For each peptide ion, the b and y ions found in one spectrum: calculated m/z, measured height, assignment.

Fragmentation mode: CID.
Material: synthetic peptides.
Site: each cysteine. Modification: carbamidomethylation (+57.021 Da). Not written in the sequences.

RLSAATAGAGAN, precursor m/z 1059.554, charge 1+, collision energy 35
mz[357.224] = 10 b3+
mz[428.262] = 24 b4+
mz[460.215] = 7 y6+
mz[499.299] = 48 b5+
mz[600.346] = 72 b6+
mz[632.300] = 9 y8+
mz[671.383] = 131 b7+
mz[728.405] = 93 b8+
mz[790.369] = 10 y10+
mz[799.442] = 104 b9+
mz[856.464] = 112 b10+
mz[903.453] = 14 y11+
mz[927.501] = 999 b11+

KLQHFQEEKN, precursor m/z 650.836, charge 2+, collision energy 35
mz[242.186] = 43 b2+
mz[261.156] = 26 y2+
mz[324.153] = 18 y5++
mz[370.245] = 99 b3+
mz[390.198] = 124 y3+
mz[456.240] = 14 b7++
mz[466.217] = 27 y7++
mz[507.304] = 125 b4+
mz[519.241] = 224 y4+
mz[520.762] = 242 b8++
mz[530.246] = 175 y8++
mz[584.809] = 999 b9++
mz[654.372] = 33 b5+
mz[782.431] = 197 b6+
mz[794.368] = 152 y6+
mz[911.473] = 232 b7+
mz[931.427] = 145 y7+
mz[1040.516] = 289 b8+
mz[1059.485] = 62 y8+
mz[1168.611] = 103 b9+
mz[1172.569] = 92 y9+

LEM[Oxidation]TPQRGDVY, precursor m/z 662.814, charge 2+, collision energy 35
mz[243.134] = 30 b2+
mz[281.150] = 67 y2+
mz[305.153] = 1 y5++
mz[369.182] = 1 y6++
mz[390.169] = 47 b3+
mz[396.177] = 3 y3+
mz[417.709] = 8 y7++
mz[453.198] = 17 y4+
mz[465.229] = 5 b8++
mz[468.233] = 3 y8++
mz[491.217] = 96 b4+
mz[522.743] = 259 b9++
mz[541.750] = 111 y9++
mz[572.277] = 999 b10++
mz[588.270] = 10 b5+
mz[606.272] = 24 y10++
mz[609.299] = 75 y5+
mz[716.328] = 25 b6+
mz[737.358] = 13 y6+
mz[834.410] = 373 y7+
mz[872.429] = 101 b7+
mz[929.451] = 22 b8+
mz[935.458] = 139 y8+
mz[1044.478] = 173 b9+
mz[1082.494] = 93 y9+
mz[1143.546] = 72 b10+
mz[1211.536] = 3 y10+

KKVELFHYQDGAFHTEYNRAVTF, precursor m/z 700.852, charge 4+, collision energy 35
mz[200.136] = 2 b5+++
mz[243.158] = 3 b4++
mz[249.158] = 13 b6+++
mz[257.197] = 22 b2+
mz[267.134] = 79 y2+
mz[297.174] = 4 y5++
mz[349.199] = 3 b8+++
mz[354.195] = 6 y6++
mz[356.266] = 13 b3+
mz[366.202] = 6 y3+
mz[373.234] = 5 b6++
mz[413.204] = 14 y10+++
mz[430.228] = 5 b10+++
mz[437.239] = 7 y4+
mz[441.763] = 88 b7++
mz[449.235] = 8 b11+++
mz[462.226] = 6 y11+++
mz[485.308] = 25 b4+
mz[500.248] = 19 y8++
mz[521.937] = 11 b13+++
mz[523.295] = 117 b8++
mz[543.255] = 10 y14+++
mz[550.772] = 21 y9++
mz[587.324] = 149 b9++
mz[593.341] = 29 y5+
mz[598.392] = 41 b5+
mz[601.306] = 158 b15+++
mz[619.302] = 165 y10++
mz[640.295] = 102 y16+++
mz[644.320] = 276 b16+++
mz[644.838] = 276 b10++
mz[673.349] = 57 b11++
mz[707.383] = 45 y6+
mz[708.867] = 47 b12++
mz[728.354] = 34 y12++
mz[736.688] = 49 b18+++
mz[745.461] = 54 b6+
mz[756.865] = 124 y13++
mz[772.699] = 29 y19+++
mz[782.401] = 219 b13++
mz[788.722] = 54 b19+++
mz[812.401] = 70 b20+++
mz[814.379] = 173 y14++
mz[815.713] = 165 y20+++
mz[845.424] = 380 b21+++
mz[848.736] = 566 y21+++
mz[850.931] = 197 b14++
mz[870.447] = 301 y7+
mz[878.408] = 64 y15++
mz[879.107] = 246 b22+++
mz[882.520] = 89 b7+
mz[891.435] = 999 y22+++
mz[901.455] = 21 b15++
mz[959.940] = 226 y16++
mz[999.489] = 121 y8+
mz[1028.469] = 60 y17++
mz[1045.583] = 20 b8+
mz[1047.508] = 10 b17++
mz[1100.537] = 150 y9+
mz[1104.529] = 4 b18++
mz[1158.545] = 16 y19++
mz[1173.641] = 6 b9+
mz[1182.580] = 4 b19++
mz[1223.067] = 14 y20++
mz[1237.596] = 13 y10+
mz[1272.601] = 15 y21++
mz[1288.668] = 12 b10+
mz[1318.156] = 1 b22++
mz[1345.690] = 1 b11+
mz[1384.664] = 2 y11+
mz[1416.727] = 2 b12+
mz[1455.702] = 1 y12+
mz[1512.723] = 4 y13+
mz[1563.795] = 1 b13+
mz[1627.750] = 3 y14+
mz[1700.854] = 1 b14+
mz[1755.808] = 1 y15+

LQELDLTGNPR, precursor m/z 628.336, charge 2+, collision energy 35
mz[242.150] = 257 b2+
mz[272.172] = 333 y2+
mz[272.646] = 333 y5++
mz[329.188] = 2 y6++
mz[371.193] = 231 b3+
mz[386.215] = 153 y3+
mz[386.701] = 153 y7++
mz[443.236] = 557 y4+
mz[443.243] = 557 y8++
mz[484.277] = 159 b4+
mz[507.764] = 15 y9++
mz[544.284] = 532 y5+
mz[571.794] = 105 y10++
mz[599.304] = 195 b5+
mz[657.368] = 331 y6+
mz[712.388] = 206 b6+
mz[772.395] = 589 y7+
mz[813.435] = 213 b7+
mz[870.457] = 89 b8+
mz[885.479] = 422 y8+
mz[984.500] = 316 b9+
mz[1014.521] = 999 y9+
mz[1081.552] = 6 b10+
mz[1142.580] = 3 y10+

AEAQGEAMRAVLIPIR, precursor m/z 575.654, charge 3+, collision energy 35
mz[175.119] = 8 y1+
mz[193.132] = 2 y3++
mz[201.087] = 93 b2+
mz[249.674] = 4 y4++
mz[272.124] = 47 b3+
mz[288.203] = 11 y2+
mz[306.216] = 4 y5++
mz[355.750] = 7 y6++
mz[385.256] = 178 y3+
mz[391.268] = 2 y7++
mz[400.183] = 49 b4+
mz[457.204] = 13 b5+
mz[469.319] = 66 y8++
mz[472.716] = 68 b9++
mz[498.340] = 190 y4+
mz[508.235] = 148 b10++
mz[534.839] = 65 y9++
mz[557.769] = 525 b11++
mz[570.358] = 46 y10++
mz[586.247] = 10 b6+
mz[611.424] = 471 y5+
mz[614.311] = 268 b12++
mz[634.879] = 71 y11++
mz[657.284] = 27 b7+
mz[663.390] = 634 y12++
mz[670.853] = 89 b13++
mz[710.492] = 41 y6+
mz[719.380] = 21 b14++
mz[727.419] = 318 y13++
mz[762.938] = 999 y14++
mz[775.922] = 10 b15++
mz[781.529] = 40 y7+
mz[788.324] = 17 b8+
mz[827.459] = 19 y15++
mz[937.631] = 2 y8+
mz[944.425] = 6 b9+
mz[1015.463] = 30 b10+
mz[1114.531] = 12 b11+
mz[1227.615] = 6 b12+
mz[1340.699] = 1 b13+

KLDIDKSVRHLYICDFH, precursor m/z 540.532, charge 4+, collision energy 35
mz[152.076] = 1 y2++
mz[156.077] = 125 y1+
mz[179.110] = 6 b3++
mz[235.652] = 11 b4++
mz[238.478] = 4 b6+++
mz[242.186] = 43 b2+
mz[267.489] = 12 b7+++
mz[289.605] = 36 y4++
mz[293.166] = 29 b5++
mz[300.511] = 11 b8+++
mz[303.145] = 999 y2+
mz[346.147] = 127 y5++
mz[357.213] = 149 b3+
mz[398.231] = 31 b10+++
mz[400.729] = 25 b7++
mz[418.172] = 92 y3+
mz[427.679] = 117 y6++
mz[450.263] = 27 b8++
mz[470.297] = 192 b4+
mz[525.601] = 651 y12+++
mz[528.314] = 356 b9++
mz[552.750] = 79 y8++
mz[563.944] = 50 y13+++
mz[578.203] = 546 y4+
mz[581.319] = 142 b14+++
mz[585.324] = 415 b5+
mz[596.844] = 297 b10++
mz[630.801] = 90 y9++
mz[653.385] = 369 b11++
mz[668.684] = 242 b16+++
mz[680.335] = 228 y10++
mz[691.287] = 890 y5+
mz[713.419] = 130 b6+
mz[723.851] = 688 y11++
mz[734.917] = 489 b12++
mz[787.898] = 101 y12++
mz[791.459] = 233 b13++
mz[800.451] = 29 b7+
mz[845.412] = 52 y13++
mz[854.350] = 176 y6+
mz[871.475] = 24 b14++
mz[899.520] = 12 b8+
mz[901.954] = 13 y14++
mz[928.988] = 141 b15++
mz[959.467] = 7 y15++
mz[967.434] = 21 y7+
mz[1002.522] = 2 b16++
mz[1055.621] = 3 b9+
mz[1104.493] = 4 y8+
mz[1192.680] = 1 b10+
mz[1260.594] = 1 y9+

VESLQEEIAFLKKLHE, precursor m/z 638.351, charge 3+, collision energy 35
mz[229.118] = 73 b2+
mz[285.119] = 6 y2+
mz[316.150] = 17 b3+
mz[384.242] = 8 y6++
mz[398.203] = 5 y3+
mz[429.234] = 7 b4+
mz[457.777] = 13 y7++
mz[493.295] = 15 y8++
mz[526.298] = 11 y4+
mz[549.837] = 16 y9++
mz[614.358] = 32 y10++
mz[654.393] = 7 y5+
mz[678.880] = 117 y11++
mz[686.336] = 5 b6+
mz[694.377] = 2 b12++
mz[742.909] = 108 y12++
mz[758.424] = 6 b13++
mz[767.477] = 8 y6+
mz[799.451] = 78 y13++
mz[814.967] = 7 b14++
mz[815.378] = 7 b7+
mz[842.967] = 999 y14++
mz[883.496] = 42 b15++
mz[907.488] = 211 y15++
mz[914.546] = 6 y7+
mz[928.462] = 5 b8+
mz[985.583] = 4 y8+
mz[999.499] = 7 b9+
mz[1098.667] = 2 y9+
mz[1146.568] = 1 b10+
mz[1227.710] = 1 y10+
mz[1259.652] = 1 b11+

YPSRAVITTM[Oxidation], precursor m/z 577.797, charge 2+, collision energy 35
mz[166.053] = 81 y1+
mz[261.123] = 11 b2+
mz[267.101] = 238 y2+
mz[288.150] = 7 b5++
mz[337.685] = 5 b6++
mz[348.155] = 11 b3+
mz[368.149] = 382 y3+
mz[394.227] = 2 b7++
mz[447.739] = 10 y8++
mz[481.233] = 283 y4+
mz[495.274] = 55 b9++
mz[496.266] = 128 y9++
mz[504.257] = 38 b4+
mz[651.338] = 17 y6+
mz[674.362] = 442 b6+
mz[787.446] = 999 b7+
mz[807.439] = 10 y7+
mz[888.494] = 340 b8+
mz[894.471] = 59 y8+
mz[989.541] = 304 b9+
mz[991.524] = 21 y9+

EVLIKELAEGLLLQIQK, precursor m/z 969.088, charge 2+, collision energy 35
mz[275.171] = 16 y2+
mz[342.202] = 169 b3+
mz[388.255] = 176 y3+
mz[455.286] = 134 b4+
mz[513.297] = 4 b9++
mz[516.314] = 338 y4+
mz[521.319] = 2 y9++
mz[583.381] = 59 b5+
mz[598.350] = 45 b11++
mz[613.379] = 90 y11++
mz[629.398] = 406 y5+
mz[711.434] = 33 b13++
mz[712.424] = 205 b6+
mz[741.948] = 303 y13++
mz[742.482] = 720 y6+
mz[775.464] = 41 b14++
mz[798.490] = 221 y14++
mz[825.508] = 387 b7+
mz[832.006] = 43 b15++
mz[855.032] = 279 y15++
mz[855.566] = 303 y7+
mz[896.035] = 76 b16++
mz[896.545] = 321 b8+
mz[904.566] = 101 y16++
mz[912.588] = 999 y8+
mz[1025.588] = 400 b9+
mz[1041.630] = 667 y9+
mz[1082.609] = 90 b10+
mz[1112.667] = 727 y10+
mz[1195.693] = 360 b11+
mz[1225.751] = 505 y11+
mz[1308.777] = 365 b12+
mz[1354.794] = 765 y12+
mz[1421.861] = 404 b13+
mz[1482.889] = 333 y13+
mz[1549.920] = 230 b14+
mz[1595.973] = 50 y14+
mz[1663.004] = 182 b15+
mz[1709.057] = 5 y15+
mz[1791.063] = 37 b16+

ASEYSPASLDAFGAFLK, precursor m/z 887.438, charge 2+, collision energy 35
mz[260.197] = 4 y2+
mz[288.119] = 5 b3+
mz[407.265] = 39 y3+
mz[451.182] = 22 b4+
mz[478.302] = 14 y4+
mz[491.274] = 1 y9++
mz[535.324] = 66 y5+
mz[538.214] = 86 b5+
mz[570.308] = 1 y11++
mz[618.835] = 85 y12++
mz[635.267] = 12 b6+
mz[662.351] = 46 y13++
mz[682.392] = 60 y6+
mz[706.304] = 31 b7+
mz[743.882] = 39 y14++
mz[753.429] = 56 y7+
mz[793.336] = 28 b8+
mz[808.404] = 32 y15++
mz[851.920] = 13 y16++
mz[868.456] = 186 y8+
mz[906.420] = 31 b9+
mz[981.540] = 101 y9+
mz[1021.447] = 31 b10+
mz[1068.572] = 140 y10+
mz[1092.484] = 25 b11+
mz[1139.609] = 41 y11+
mz[1236.662] = 999 y12+
mz[1239.553] = 37 b12+
mz[1296.574] = 12 b13+
mz[1323.694] = 276 y13+
mz[1367.611] = 39 b14+
mz[1486.758] = 56 y14+
mz[1514.680] = 26 b15+
mz[1615.800] = 1 y15+
mz[1627.764] = 28 b16+

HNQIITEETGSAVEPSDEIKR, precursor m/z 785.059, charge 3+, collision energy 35
mz[247.130] = 7 b4++
mz[252.109] = 39 b2+
mz[273.174] = 8 y4++
mz[303.214] = 20 y2+
mz[303.672] = 20 b5++
mz[330.687] = 9 y5++
mz[354.195] = 21 b6++
mz[374.203] = 20 y6++
mz[380.168] = 26 b3+
mz[416.298] = 62 y3+
mz[418.717] = 10 b7++
mz[422.730] = 277 y7++
mz[483.238] = 40 b8++
mz[487.251] = 45 y8++
mz[493.252] = 152 b4+
mz[533.762] = 109 b9++
mz[536.785] = 77 y9++
mz[545.341] = 180 y4+
mz[562.273] = 61 b10++
mz[572.304] = 73 y10++
mz[605.789] = 46 b11++
mz[606.336] = 358 b5+
mz[615.820] = 98 y11++
mz[641.307] = 140 b12++
mz[644.331] = 93 y12++
mz[660.367] = 76 y5+
mz[690.841] = 109 b13++
mz[694.854] = 98 y13++
mz[707.383] = 143 b6+
mz[747.400] = 183 y6+
mz[755.363] = 107 b14++
mz[759.376] = 127 y14++
mz[803.889] = 27 b15++
mz[823.897] = 37 y15++
mz[836.426] = 106 b7+
mz[844.452] = 999 y7+
mz[847.405] = 58 b16++
mz[874.421] = 155 y16++
mz[930.963] = 289 y17++
mz[965.469] = 181 b8+
mz[969.440] = 16 b18++
mz[973.495] = 601 y8+
mz[987.505] = 187 y18++
mz[1051.534] = 286 y19++
mz[1066.516] = 84 b9+
mz[1072.563] = 363 y9+
mz[1108.556] = 460 y20++
mz[1123.538] = 48 b10+
mz[1143.600] = 106 y10+
mz[1210.570] = 48 b11+
mz[1230.632] = 86 y11+
mz[1281.607] = 82 b12+
mz[1287.654] = 39 y12+
mz[1380.675] = 80 b13+
mz[1388.702] = 16 y13+
mz[1509.718] = 76 b14+
mz[1517.744] = 4 y14+
mz[1646.787] = 1 y15+
mz[1808.830] = 3 b17+

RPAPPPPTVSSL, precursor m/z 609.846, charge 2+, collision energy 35
mz[219.134] = 193 y2+
mz[254.161] = 292 b2+
mz[306.166] = 252 y3+
mz[325.198] = 308 b3+
mz[357.208] = 12 b7++
mz[405.234] = 97 y4+
mz[407.732] = 58 b8++
mz[422.251] = 55 b4+
mz[457.266] = 312 b9++
mz[500.782] = 814 b10++
mz[506.282] = 14 y5+
mz[519.304] = 79 b5+
mz[544.298] = 999 b11++
mz[603.335] = 25 y6+
mz[616.357] = 41 b6+
mz[700.388] = 81 y7+
mz[713.409] = 8 b7+
mz[797.440] = 104 y8+
mz[814.457] = 311 b8+
mz[894.493] = 381 y9+
mz[913.525] = 915 b9+
mz[965.530] = 256 y10+
mz[1000.557] = 386 b10+
mz[1062.583] = 2 y11+
mz[1087.589] = 31 b11+

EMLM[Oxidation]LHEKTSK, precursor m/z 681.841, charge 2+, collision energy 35
mz[234.145] = 59 y2+
mz[261.090] = 61 b2+
mz[335.193] = 276 y3+
mz[365.198] = 5 y6++
mz[374.174] = 591 b3+
mz[386.180] = 131 b6++
mz[463.287] = 504 y4+
mz[495.258] = 277 y8++
mz[521.210] = 128 b4+
mz[551.800] = 675 y9++
mz[565.273] = 136 b9++
mz[592.330] = 363 y5+
mz[608.789] = 373 b10++
mz[617.320] = 999 y10++
mz[634.294] = 202 b5+
mz[729.389] = 452 y6+
mz[771.353] = 151 b6+
mz[842.473] = 350 y7+
mz[900.395] = 300 b7+
mz[989.508] = 157 y8+
mz[1028.490] = 281 b8+
mz[1102.593] = 70 y9+
mz[1129.538] = 109 b9+
mz[1216.570] = 260 b10+
mz[1233.633] = 35 y10+